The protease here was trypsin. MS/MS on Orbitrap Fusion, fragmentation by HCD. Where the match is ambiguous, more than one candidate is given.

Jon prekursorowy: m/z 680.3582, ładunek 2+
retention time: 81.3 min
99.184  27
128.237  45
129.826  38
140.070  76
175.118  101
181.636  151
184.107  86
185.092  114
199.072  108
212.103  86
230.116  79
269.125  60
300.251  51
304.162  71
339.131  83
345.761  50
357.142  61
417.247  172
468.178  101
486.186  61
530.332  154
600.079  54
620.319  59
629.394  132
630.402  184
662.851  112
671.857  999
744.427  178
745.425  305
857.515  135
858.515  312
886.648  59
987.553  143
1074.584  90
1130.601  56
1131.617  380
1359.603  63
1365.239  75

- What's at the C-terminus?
  Arginine [R].

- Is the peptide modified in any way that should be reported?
  No, none.

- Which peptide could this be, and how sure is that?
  {"QTGSELDVILER": "99%"}

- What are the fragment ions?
  175.118 y1; 212.103 b2-H2O; 230.116 b2; 269.125 b3-H2O; 304.162 y2; 357.142 b4-NH3; 417.247 y3; 486.186 b5-NH3; 530.332 y4; 629.394 y5; 671.857 p-NH3(2+); 744.427 y6; 857.515 y7; 1130.601 y10

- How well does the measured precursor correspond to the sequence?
  By calculation the m/z is 680.3594, which means an error of -1.7 ppm.

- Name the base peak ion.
  The ion observed at m/z 671.857 is p-NH3(2+). It represents the whole peptide after loss of ammonia.